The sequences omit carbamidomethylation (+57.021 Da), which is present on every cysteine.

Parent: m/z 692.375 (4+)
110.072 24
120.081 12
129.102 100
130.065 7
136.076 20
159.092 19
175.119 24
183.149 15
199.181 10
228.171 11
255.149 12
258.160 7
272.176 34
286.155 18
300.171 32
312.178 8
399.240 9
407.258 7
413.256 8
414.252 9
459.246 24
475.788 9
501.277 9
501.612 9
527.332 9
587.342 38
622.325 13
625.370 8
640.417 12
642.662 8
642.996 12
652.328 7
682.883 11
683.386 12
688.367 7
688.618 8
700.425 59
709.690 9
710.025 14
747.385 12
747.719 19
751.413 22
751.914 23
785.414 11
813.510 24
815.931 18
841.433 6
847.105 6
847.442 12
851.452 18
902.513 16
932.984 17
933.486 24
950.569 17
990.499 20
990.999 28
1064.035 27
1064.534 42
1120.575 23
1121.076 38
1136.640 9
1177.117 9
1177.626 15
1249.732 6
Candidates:
* KVWLLFDYAEHDLWHIIKFHR [99%]
Elemental formula: C136H192N34O29
Monoisotopic mass: 2765.4594 Da
Explained intensity: 80%
Measured neutral mass: 2765.471 Da
Order not shown by the fragments: K1-V2, A9-E10
Assignments:
110.072 24 H immonium
120.081 12 F immonium
129.102 100 none
130.065 7 none
136.076 20 Y immonium
159.092 19 W immonium
175.119 24 y1
183.149 15 none
199.181 10 none
228.171 11 b2
255.149 12 none
258.160 7 int VW-28
272.176 34 int WL-28
286.155 18 int VW
300.171 32 int WL
312.178 8 y2
399.240 9 int VWL
407.258 7 y6^2
413.256 8 int WLL
414.252 9 b3
459.246 24 y3
475.788 9 y7^2
501.277 9 y11^3
501.612 9 y11^3 13C
527.332 9 b4
587.342 38 y4
622.325 13 y14^3
625.370 8 y9^2
640.417 12 b5
642.662 8 none
642.996 12 none
652.328 7 none
682.883 11 y10^2
683.386 12 y10^2 13C
688.367 7 none
688.618 8 none
700.425 59 y5
709.690 9 y16^3
710.025 14 y16^3 13C
747.385 12 y17^3
747.719 19 y17^3 13C
751.413 22 y11^2
751.914 23 y11^2 13C
785.414 11 none
813.510 24 y6
815.931 18 none
841.433 6 none
847.105 6 y19^3
847.442 12 y19^3 13C
851.452 18 y13^2
902.513 16 b7
932.984 17 y14^2
933.486 24 y14^2 13C
950.569 17 y7
990.499 20 y15^2
990.999 28 y15^2 13C
1064.035 27 y16^2
1064.534 42 y16^2 13C
1120.575 23 y17^2
1121.076 38 y17^2 13C
1136.640 9 y8
1177.117 9 y18^2
1177.626 15 y18^2 13C
1249.732 6 y9

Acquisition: Organism(s): Homo sapiens. The peptides result from digestion with trypsin. Dissociation method: HCD.